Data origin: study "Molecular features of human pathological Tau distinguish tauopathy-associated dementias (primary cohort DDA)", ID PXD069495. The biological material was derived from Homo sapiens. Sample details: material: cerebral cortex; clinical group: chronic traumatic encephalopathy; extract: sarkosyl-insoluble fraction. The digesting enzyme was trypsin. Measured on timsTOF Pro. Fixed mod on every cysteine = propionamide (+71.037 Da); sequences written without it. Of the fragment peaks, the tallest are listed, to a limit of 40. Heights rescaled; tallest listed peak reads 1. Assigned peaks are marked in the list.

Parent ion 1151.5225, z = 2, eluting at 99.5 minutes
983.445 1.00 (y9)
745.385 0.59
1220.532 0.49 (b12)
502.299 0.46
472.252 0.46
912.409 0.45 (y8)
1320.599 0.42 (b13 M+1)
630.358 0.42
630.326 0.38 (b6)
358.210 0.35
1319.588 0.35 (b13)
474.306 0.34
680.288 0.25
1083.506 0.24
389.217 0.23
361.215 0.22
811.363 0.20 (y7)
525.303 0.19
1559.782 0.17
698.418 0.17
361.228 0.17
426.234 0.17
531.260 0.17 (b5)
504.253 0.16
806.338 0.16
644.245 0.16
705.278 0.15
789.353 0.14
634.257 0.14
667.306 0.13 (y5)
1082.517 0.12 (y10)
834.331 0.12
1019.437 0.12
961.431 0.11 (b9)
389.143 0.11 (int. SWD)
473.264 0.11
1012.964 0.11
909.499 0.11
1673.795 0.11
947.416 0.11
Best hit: VSCLGVTDDGMAVATGSWDSFL (confidence 0.90)
Chemical formula: C99H152N24O35S2; Monoisotopic mass: 2301.0293 Da; Precursor mass error: +0.5 ppm; Matched intensity: 39%; Bonds covered: 8 of 21; Observed mass: 2301.030 Da; Termini: one end was not made by the enzyme; Residues the ladder does not order: V1-G5, T7-D9, G10-A12, G16-S17, W18-L22